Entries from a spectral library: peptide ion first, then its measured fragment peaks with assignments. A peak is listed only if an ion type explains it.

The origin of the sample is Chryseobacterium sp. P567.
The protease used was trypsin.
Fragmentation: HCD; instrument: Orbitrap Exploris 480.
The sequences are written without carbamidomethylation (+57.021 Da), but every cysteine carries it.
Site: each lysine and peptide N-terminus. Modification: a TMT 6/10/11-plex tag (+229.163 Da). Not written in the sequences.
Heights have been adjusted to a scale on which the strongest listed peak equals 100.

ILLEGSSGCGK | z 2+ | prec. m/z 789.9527
230.17 100 intact tag
315.26 40 a1
343.25 68 b1
376.28 16 y1
428.34 6 a2
433.30 15 y2
456.34 61 b2
541.43 4 a3
569.42 33 b3
593.33 8 y3
650.35 16 y4
670.47 6 a4
698.46 32 b4
737.38 15 y5
755.48 9 b5
780.94 20 precursor-H2O^2
814.52 3 a6
824.41 13 y6
842.52 8 b6
881.43 57 y7
929.55 5 b7
986.58 3 b8
992.46 7 y8-H2O
1010.48 48 y8
1118.61 3 a9
1123.56 40 y9
1146.60 6 b9
1203.62 6 b10
1218.63 3 y10-H2O
1236.64 49 y10
How sure: 0.99